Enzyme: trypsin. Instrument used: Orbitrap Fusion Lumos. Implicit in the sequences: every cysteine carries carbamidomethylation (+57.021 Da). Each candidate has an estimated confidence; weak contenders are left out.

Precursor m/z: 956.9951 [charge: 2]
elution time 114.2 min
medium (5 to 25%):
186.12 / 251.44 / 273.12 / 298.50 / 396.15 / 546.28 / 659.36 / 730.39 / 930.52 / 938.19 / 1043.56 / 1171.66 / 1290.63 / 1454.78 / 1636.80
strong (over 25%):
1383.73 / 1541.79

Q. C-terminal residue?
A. Residue: arginine (R).

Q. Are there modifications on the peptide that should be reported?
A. No modification to report.

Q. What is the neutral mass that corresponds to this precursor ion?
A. The value is 1911.976 Da, the product of (m/z − 1.00728) and 2.

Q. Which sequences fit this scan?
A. GTNVSAPDQLSLALAWNR (99%)

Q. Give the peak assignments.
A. y4 = 546.28; y5 = 659.36; y6 = 730.39; y8 = 930.52; y10 = 1171.66; y12 = 1383.73; y13 = 1454.78; y14 = 1541.79; b3 = 273.12